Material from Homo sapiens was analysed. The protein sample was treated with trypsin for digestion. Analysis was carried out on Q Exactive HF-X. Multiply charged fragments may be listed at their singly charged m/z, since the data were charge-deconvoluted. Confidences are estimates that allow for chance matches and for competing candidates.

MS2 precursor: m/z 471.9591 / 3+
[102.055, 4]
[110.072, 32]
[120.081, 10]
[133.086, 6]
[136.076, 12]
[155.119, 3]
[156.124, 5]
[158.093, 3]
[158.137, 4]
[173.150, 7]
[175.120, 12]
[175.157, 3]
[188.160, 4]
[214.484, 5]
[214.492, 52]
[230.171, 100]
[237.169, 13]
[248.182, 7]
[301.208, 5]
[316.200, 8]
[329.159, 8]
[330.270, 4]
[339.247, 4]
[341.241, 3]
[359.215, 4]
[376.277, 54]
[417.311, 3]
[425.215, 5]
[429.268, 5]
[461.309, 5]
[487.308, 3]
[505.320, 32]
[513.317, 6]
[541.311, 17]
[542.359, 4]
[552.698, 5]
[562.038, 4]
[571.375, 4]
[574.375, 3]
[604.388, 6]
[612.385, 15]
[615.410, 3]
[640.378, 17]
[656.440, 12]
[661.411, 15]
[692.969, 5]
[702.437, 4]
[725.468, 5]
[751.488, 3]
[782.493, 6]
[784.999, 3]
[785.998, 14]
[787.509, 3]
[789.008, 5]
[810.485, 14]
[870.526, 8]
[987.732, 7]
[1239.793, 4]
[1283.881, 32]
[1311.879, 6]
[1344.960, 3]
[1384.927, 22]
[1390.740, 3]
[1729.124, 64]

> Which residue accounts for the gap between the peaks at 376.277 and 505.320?
Peak-to-peak difference 129.043; matches glutamate (E), residue mass 129.043.

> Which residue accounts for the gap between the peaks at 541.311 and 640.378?
The step is 99.067; valine (V) has residue mass 99.068 and matches it.

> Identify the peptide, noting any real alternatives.
GRDIVVLGVEK(+229.16) (secure, 99%)

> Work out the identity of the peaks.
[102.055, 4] [E immonium]
[110.072, 32] [unassigned]
[120.081, 10] [unassigned]
[133.086, 6] [unassigned]
[136.076, 12] [unassigned]
[155.119, 3] [unassigned]
[156.124, 5] [unassigned]
[158.093, 3] [unassigned]
[158.137, 4] [unassigned]
[173.150, 7] [unassigned]
[175.120, 12] [unassigned]
[175.157, 3] [unassigned]
[188.160, 4] [unassigned]
[214.484, 5] [unassigned]
[214.492, 52] [unassigned]
[230.171, 100] [cleaved tag]
[237.169, 13] [unassigned]
[248.182, 7] [unassigned]
[301.208, 5] [unassigned]
[316.200, 8] [unassigned]
[329.159, 8] [b_3]
[330.270, 4] [unassigned]
[339.247, 4] [unassigned]
[341.241, 3] [unassigned]
[359.215, 4] [unassigned]
[376.277, 54] [y_1]
[417.311, 3] [unassigned]
[425.215, 5] [b_4-17]
[429.268, 5] [unassigned]
[461.309, 5] [unassigned]
[487.308, 3] [y_2-18]
[505.320, 32] [y_2]
[513.317, 6] [a_5]
[541.311, 17] [b_5]
[542.359, 4] [unassigned]
[552.698, 5] [unassigned]
[562.038, 4] [unassigned]
[571.375, 4] [unassigned]
[574.375, 3] [unassigned]
[604.388, 6] [y_3]
[612.385, 15] [a_6]
[615.410, 3] [unassigned]
[640.378, 17] [b_6]
[656.440, 12] [unassigned]
[661.411, 15] [y_4]
[692.969, 5] [unassigned]
[702.437, 4] [unassigned]
[725.468, 5] [unassigned]
[751.488, 3] [unassigned]
[782.493, 6] [a_8]
[784.999, 3] [unassigned]
[785.998, 14] [unassigned]
[787.509, 3] [unassigned]
[789.008, 5] [unassigned]
[810.485, 14] [b_8]
[870.526, 8] [unassigned]
[987.732, 7] [unassigned]
[1239.793, 4] [unassigned]
[1283.881, 32] [unassigned]
[1311.879, 6] [unassigned]
[1344.960, 3] [unassigned]
[1384.927, 22] [unassigned]
[1390.740, 3] [unassigned]
[1729.124, 64] [unassigned]

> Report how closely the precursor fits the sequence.
The calculated m/z comes out at 471.9591, for an error of 0.0 ppm.

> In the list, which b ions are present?
b3, b5, b6 and b8.